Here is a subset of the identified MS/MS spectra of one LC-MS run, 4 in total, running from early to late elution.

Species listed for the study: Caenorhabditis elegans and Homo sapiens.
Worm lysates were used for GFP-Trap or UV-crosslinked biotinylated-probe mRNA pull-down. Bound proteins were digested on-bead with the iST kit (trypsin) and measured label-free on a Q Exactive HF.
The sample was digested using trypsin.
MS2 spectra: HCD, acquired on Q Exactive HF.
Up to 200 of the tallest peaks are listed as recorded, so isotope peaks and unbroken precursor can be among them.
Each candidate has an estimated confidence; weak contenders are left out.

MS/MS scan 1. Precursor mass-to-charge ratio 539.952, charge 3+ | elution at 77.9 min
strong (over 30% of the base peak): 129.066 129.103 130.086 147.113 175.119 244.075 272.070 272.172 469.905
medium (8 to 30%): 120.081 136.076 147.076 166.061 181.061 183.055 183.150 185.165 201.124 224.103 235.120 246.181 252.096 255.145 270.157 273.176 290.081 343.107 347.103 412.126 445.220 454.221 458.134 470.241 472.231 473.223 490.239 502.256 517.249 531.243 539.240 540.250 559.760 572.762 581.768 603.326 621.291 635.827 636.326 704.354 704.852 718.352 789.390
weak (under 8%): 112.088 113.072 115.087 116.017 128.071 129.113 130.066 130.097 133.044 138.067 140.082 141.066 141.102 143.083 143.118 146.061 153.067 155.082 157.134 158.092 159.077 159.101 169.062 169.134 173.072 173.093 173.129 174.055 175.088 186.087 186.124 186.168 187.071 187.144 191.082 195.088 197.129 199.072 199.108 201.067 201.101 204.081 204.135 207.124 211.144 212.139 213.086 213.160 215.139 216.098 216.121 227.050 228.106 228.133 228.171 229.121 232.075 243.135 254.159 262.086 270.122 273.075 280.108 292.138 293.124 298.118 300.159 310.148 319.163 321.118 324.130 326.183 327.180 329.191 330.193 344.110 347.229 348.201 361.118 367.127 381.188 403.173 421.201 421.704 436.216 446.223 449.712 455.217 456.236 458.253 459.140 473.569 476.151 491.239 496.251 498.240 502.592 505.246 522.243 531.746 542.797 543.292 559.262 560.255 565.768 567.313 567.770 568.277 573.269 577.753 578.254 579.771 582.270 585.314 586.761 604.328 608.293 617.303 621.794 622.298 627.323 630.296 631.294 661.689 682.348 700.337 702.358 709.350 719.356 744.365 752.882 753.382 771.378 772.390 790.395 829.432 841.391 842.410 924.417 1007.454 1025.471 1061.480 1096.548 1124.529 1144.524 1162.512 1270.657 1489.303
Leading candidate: LPHGEVRFDGYTVK [high]
Bonds covered: 9 of 13
Neutral mass: 1616.834 Da
Annotated peaks: 147.113 y1 +K, 246.181 y2 +V, 347.229 y3 +T, 567.313 y5 +GY, 682.348 y6 +D, 542.797 y9 2+ +VRF, 635.827 y11 2+ +GE, 704.354 y12 2+ +H, 469.905 y12 3+, 752.882 y13 2+ +P, 502.256 y13 3+, 211.144 b2 +LP, 348.201 b3 +H, 129.103 y1-H2O, 130.086 y1-NH3, 228.171 y2-H2O, 744.365 y13-NH3 2+, 330.193 b3-H2O, 183.150 a2, 112.088 imm R-NH3, 120.081 imm F, 129.113 imm R, 136.076 imm Y, 470.241 y12 3+ isotope, 502.592 y13 3+ isotope, 636.326 y11 2+ isotope, 704.852 y12 2+ isotope, 753.382 y13 2+ isotope

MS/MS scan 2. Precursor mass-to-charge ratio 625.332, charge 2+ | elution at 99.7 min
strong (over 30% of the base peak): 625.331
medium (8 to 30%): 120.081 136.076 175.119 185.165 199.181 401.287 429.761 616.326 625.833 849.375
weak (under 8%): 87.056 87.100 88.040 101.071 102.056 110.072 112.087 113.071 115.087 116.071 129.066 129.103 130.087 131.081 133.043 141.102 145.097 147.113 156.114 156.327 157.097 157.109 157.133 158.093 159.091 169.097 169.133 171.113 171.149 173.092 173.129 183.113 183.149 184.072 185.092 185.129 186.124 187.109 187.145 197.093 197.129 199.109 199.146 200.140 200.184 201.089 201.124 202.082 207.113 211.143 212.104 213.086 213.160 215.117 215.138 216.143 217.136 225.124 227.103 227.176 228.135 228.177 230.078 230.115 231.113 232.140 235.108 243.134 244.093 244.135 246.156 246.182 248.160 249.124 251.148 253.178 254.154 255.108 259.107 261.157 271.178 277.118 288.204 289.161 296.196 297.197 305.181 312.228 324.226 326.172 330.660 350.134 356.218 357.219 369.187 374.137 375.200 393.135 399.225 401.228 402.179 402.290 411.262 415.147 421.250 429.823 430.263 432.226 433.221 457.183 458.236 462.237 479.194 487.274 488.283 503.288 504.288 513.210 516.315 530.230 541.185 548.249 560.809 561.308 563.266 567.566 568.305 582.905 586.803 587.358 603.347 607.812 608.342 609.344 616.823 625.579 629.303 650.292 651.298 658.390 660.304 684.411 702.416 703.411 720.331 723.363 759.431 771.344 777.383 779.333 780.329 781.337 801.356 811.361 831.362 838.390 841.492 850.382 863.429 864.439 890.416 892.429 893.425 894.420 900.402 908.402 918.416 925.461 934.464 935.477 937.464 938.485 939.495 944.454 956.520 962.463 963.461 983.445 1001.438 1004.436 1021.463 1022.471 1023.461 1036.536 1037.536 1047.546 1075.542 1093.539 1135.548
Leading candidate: EFDRVSDLLR [high]
Bonds covered: 9 of 9
Neutral mass: 1248.649 Da
Annotated peaks: 175.119 y1 +R, 288.204 y2 +L, 401.287 y3 +L, 516.315 y4 +D, 603.347 y5 +S, 702.416 y6 +V, 429.761 y7 2+ +R, 487.274 y8 2+ +D, 560.809 y9 2+ +F, 277.118 b2 +EF, 548.249 b4 +DR, 849.375 b7 +VSD, 962.463 b8 +L, 1075.542 b9 +L, 157.109 y1-H2O, 158.093 y1-NH3, 271.178 y2-NH3, 684.411 y6-H2O, 841.492 y7-NH3, 421.250 y7-NH3 2+, 956.520 y8-NH3, 259.107 b2-H2O, 374.137 b3-H2O, 629.303 b5-H2O, 831.362 b7-H2O, 944.454 b8-H2O, 102.056 a1, 249.124 a2, 934.464 a8, 1047.546 a9, 616.326 prec-H2O 2+, 625.331 prec 2+, 169.097 internal-VS-H2O, 187.109 internal-VS, 199.181 internal-LL-CO, 227.176 internal-LL, 458.236 internal-DRVS, 88.040 imm D, 112.087 imm R-NH3, 120.081 imm F, 200.184 internal-LL-CO isotope, 228.177 internal-LL isotope, 402.290 y3 isotope, 430.263 y7 2+ isotope, 561.308 y9 2+ isotope, 616.823 prec-H2O 2+ isotope, 625.833 prec 2+ isotope, 850.382 b7 isotope, 963.461 b8 isotope

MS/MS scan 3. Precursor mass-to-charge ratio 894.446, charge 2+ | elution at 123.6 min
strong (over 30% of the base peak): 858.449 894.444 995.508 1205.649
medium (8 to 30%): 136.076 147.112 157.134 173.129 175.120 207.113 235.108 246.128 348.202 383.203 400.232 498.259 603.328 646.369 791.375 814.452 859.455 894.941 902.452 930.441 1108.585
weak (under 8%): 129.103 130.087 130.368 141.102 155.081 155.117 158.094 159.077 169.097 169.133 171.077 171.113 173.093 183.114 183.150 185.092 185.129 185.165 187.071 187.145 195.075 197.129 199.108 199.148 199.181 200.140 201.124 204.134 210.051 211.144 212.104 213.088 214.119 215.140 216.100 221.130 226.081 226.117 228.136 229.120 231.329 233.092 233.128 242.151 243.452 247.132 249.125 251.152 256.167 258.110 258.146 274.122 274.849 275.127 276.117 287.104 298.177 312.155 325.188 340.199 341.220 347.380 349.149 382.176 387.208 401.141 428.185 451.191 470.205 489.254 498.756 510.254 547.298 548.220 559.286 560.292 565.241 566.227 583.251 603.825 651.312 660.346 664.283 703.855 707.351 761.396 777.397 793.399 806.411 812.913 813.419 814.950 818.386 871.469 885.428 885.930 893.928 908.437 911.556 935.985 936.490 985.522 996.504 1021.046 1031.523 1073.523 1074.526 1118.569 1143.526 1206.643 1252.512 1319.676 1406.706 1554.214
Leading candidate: YAFSNPLHPDVFPGAR [high]
Bonds covered: 13 of 15
Neutral mass: 1786.877 Da
Annotated peaks: 175.120 y1 +R, 400.232 y4 +PGA, 547.298 y5 +F, 646.369 y6 +V, 761.396 y7 +D, 858.449 y8 +P, 995.508 y9 +H, 498.259 y9 2+, 1108.585 y10 +L, 1205.649 y11 +P, 603.328 y11 2+, 1319.676 y12 +N, 660.346 y12 2+, 1406.706 y13 +S, 703.855 y13 2+, 777.397 y14 2+ +F, 812.913 y15 2+ +A, 235.108 b2 +YA, 382.176 b3 +F, 583.251 b5 +SN, 793.399 b7 +PL, 930.441 b8 +H, 158.094 y1-NH3, 383.203 y4-NH3, 489.254 y9-H2O 2+, 451.191 b4-H2O, 565.241 b5-H2O, 566.227 b5-NH3, 207.113 a2, 902.452 a8, 885.428 prec-H2O 2+, 894.444 prec 2+, 155.081 internal-PG, 183.150 internal-PL-CO, 185.092 internal-PD-CO, 211.144 internal-PL, 212.104 internal-NP, 213.088 internal-PD, 226.117 internal-PGA, 251.152 internal-LH, 312.155 internal-PDV, 325.188 internal-NPL, 348.202 internal-PLH, 349.149 internal-FSN, 136.076 imm Y, 498.756 y9 2+ isotope, 603.825 y11 2+ isotope, 813.419 y15 2+ isotope, 859.455 y8 isotope, 885.930 prec-H2O 2+ isotope, 894.941 prec 2+ isotope, 996.504 y9 isotope, 1206.643 y11 isotope

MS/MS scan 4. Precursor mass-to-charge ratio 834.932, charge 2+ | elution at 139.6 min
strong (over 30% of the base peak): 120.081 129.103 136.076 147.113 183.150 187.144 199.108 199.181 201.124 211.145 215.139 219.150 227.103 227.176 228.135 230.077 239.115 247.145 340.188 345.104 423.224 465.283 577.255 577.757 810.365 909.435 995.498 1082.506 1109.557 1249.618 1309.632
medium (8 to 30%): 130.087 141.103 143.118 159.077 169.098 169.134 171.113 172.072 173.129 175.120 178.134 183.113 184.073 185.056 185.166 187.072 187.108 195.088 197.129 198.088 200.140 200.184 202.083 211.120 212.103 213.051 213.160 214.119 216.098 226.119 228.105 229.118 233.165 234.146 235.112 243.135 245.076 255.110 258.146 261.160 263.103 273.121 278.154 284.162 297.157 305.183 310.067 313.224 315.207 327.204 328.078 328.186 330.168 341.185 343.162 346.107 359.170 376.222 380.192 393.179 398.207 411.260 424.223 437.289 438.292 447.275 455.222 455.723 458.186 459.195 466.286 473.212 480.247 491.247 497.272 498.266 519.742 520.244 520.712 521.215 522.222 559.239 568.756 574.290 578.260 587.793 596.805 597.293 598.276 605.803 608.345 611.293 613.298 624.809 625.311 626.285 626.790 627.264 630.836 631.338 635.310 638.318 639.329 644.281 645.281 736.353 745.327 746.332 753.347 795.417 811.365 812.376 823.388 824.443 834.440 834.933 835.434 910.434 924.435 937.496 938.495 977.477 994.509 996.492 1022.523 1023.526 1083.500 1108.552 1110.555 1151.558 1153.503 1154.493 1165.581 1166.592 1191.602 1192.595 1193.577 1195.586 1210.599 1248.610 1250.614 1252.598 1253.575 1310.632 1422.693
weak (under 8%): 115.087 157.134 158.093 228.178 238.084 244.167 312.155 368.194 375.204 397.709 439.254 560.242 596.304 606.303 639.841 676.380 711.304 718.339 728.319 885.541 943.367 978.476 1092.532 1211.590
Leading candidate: VFIGGLSATSTLEDMK [high]
Bonds covered: 12 of 15
Neutral mass: 1667.849 Da
Annotated peaks: 147.113 y1 +K, 278.154 y2 +M, 393.179 y3 +D, 522.222 y4 +E, 635.310 y5 +L, 736.353 y6 +T, 823.388 y7 +S, 924.435 y8 +T, 1082.506 y10 +SA, 1195.586 y11 +L, 1309.632 y13 +GG, 247.145 b2 +VF, 129.103 y1-H2O, 130.087 y1-NH3, 718.339 y6-H2O, 219.150 a2, 834.933 prec 2+, 228.135 internal-IGG, 258.146 internal-GLS, 375.204 internal-FIGG, 120.081 imm F, 835.434 prec 2+ isotope, 1083.500 y10 isotope, 1310.632 y13 isotope